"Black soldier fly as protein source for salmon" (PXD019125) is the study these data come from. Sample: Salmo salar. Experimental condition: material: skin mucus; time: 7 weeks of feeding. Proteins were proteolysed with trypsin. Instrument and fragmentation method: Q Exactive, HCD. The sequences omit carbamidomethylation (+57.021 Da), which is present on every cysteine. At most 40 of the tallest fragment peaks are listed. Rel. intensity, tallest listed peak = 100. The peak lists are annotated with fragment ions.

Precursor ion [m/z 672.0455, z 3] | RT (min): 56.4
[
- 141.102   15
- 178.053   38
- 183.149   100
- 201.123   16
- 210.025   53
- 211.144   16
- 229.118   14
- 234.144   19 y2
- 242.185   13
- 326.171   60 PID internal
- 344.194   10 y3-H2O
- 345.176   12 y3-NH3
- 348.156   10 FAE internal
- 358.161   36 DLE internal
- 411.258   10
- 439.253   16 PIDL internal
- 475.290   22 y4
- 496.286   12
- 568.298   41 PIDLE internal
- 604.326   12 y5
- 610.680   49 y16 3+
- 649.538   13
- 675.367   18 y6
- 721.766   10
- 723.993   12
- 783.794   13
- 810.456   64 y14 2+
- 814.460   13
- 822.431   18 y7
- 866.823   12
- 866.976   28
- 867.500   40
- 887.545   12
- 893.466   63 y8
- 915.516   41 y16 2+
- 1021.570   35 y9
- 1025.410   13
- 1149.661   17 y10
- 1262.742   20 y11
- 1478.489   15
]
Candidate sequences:
* [Acetyl]-AAPIDLELKKAFAELQSK (0.99)
PTMs: acetylation on the N-terminus
Precursor mass error: +0.0 ppm
Share of listed intensity explained: 55%
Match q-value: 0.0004
Protein: Prefoldin subunit 1 (PFD1, B5XEW9)
Taxon: Salmo salar